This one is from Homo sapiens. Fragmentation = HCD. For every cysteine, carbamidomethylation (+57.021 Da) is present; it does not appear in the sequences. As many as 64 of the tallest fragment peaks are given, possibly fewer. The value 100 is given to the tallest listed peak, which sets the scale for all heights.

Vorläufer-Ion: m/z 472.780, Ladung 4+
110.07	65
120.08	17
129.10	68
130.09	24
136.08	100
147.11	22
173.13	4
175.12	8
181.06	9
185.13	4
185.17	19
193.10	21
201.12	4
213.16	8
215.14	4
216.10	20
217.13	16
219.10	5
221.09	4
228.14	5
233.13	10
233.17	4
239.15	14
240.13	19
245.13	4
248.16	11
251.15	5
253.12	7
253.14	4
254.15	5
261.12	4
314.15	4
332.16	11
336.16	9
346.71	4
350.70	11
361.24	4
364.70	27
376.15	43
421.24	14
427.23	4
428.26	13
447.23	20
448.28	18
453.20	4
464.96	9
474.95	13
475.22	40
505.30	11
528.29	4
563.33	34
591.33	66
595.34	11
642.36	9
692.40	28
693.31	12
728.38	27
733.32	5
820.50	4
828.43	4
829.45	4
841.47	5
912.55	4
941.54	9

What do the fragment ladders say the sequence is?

Precursor (4+) at m/z 472.780: neutral mass 1887.091 Da.

With water plus a proton (19.018) as the starting point, the y ladder from the C-terminus reads:
y1 147.11: +128.09 = K
y2 248.16: +101.05 = T
y3 361.24: +113.08 = L/I
y4 448.28: +87.04 = S
y5 595.34: +147.06 = F
y6 692.40: +97.06 = P
y7 820.50: +128.10 = K
Gap between the last y ion and the whole peptide (MH+): 1067.60 = a gap that this step does not resolve

b series | from N-terminus | start H+ (1.007):
b? 428.26: +427.25 = a gap that this step does not resolve
b? 591.33: +163.07 = Y
b? 728.38: +137.05 = H
b? 841.47: +113.09 = L/I

From b 841.47, y 820.50 and the neutral mass: 227.14 = tentatively A + R, or L/I + N, or Q + V, order unknown

So far the sequence reads <427.25>YHL<227.14>KPFSLTK, with masses in place of the unread parts. Any L could be I.

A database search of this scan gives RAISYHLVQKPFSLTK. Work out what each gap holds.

427.25 = RAIS (calculated 427.254)
227.14 = VQ (calculated 227.127)
Calculated mass 1887.073 Da; observed 1887.091 Da.

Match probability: 90%
Ions assigned: 110.07: imm. H | 120.08: imm. F | 129.10: y1-H2O | 130.09: y1-NH3 | 136.08: imm. Y | 147.11: y1 | 173.13: IS-CO internal | 185.13: AI internal | 185.17: LV-CO internal | 201.12: IS internal | 213.16: LV internal | 215.14: LT internal | 217.13: PF-CO internal | 228.14: VQ internal | 245.13: PF internal | 248.16: y2 | 251.15: HL internal | 314.15: PFS-H2O internal | 332.16: PFS internal | 346.71: y6++ | 361.24: y3 | 364.70: b6++ | 421.24: b7++ | 428.26: b4 | 448.28: y4 | 563.33: a5 | 591.33: b5 | 595.34: y5 | 692.40: y6 | 728.38: b6 | 820.50: y7 | 841.47: b7